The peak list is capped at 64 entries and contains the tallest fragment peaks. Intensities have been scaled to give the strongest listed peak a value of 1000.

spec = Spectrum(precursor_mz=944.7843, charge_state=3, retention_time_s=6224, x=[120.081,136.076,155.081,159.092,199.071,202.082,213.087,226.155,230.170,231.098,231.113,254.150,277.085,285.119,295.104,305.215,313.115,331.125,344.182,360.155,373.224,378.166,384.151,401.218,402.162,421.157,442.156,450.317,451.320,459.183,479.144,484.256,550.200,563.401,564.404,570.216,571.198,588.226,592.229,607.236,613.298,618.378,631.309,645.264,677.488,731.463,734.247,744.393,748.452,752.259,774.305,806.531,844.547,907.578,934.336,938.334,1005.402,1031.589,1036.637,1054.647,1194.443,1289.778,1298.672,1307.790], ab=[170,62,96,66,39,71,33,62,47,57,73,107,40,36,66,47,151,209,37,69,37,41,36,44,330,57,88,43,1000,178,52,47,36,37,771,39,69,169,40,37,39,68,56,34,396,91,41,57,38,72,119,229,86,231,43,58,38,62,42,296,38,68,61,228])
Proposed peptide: (ac)-SSNAGEWC(cam)LM(ox)ESDPGVFTELIK(tmtpro) [confident]
Modifications: acetylation on the N-terminus, carbamidomethylation on C8, oxidation on M10 and a TMTpro tag on K22
Intensity explained: 81%
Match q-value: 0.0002
Organism: Rattus norvegicus
Neutral mass: 2831.331 Da
Matched peaks: [(120.081, "immonium F"), (155.081, "internal-PG"), (159.092, "immonium W"), (199.071, "b2-H2O"), (202.082, "internal-SN"), (213.087, "internal-DP"), (231.098, "internal-TE"), (254.150, "internal-PGV"), (277.085, "internal-M(ox)E"), (305.215, "tag ion"), (313.115, "b3-H2O"), (331.125, "b3"), (344.182, "internal-TEL"), (360.155, "internal-FTE-H2O"), (378.166, "internal-FTE"), (384.151, "b4-H2O"), (401.218, "internal-PGVF"), (402.162, "b4"), (421.157, "internal-C(cam)LM(ox)"), (442.156, "b5-NH3"), (451.320, "y1"), (459.183, "b5"), (479.144, "internal-M(ox)ESD"), (550.200, "internal-C(cam)LM(ox)E"), (564.404, "y2"), (570.216, "b6-H2O"), (571.198, "b6-NH3"), (588.226, "b6"), (607.236, "internal-WC(cam)LM(ox)"), (631.309, "internal-PGVFTE"), (677.488, "y3"), (774.305, "b7"), (806.531, "y4"), (907.578, "y5"), (934.336, "b8"), (1036.637, "y6-H2O"), (1054.647, "y6"), (1289.778, "y9-H2O"), (1307.790, "y9")]

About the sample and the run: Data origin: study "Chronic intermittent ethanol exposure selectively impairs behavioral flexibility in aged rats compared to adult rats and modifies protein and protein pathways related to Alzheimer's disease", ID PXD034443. Sample species: Rattus norvegicus. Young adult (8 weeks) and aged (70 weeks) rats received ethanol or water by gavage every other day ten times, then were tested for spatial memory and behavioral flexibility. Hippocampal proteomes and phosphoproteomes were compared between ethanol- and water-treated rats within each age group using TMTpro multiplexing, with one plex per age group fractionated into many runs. Protease for the digest: trypsin. Acquisition was done on Q Exactive HF.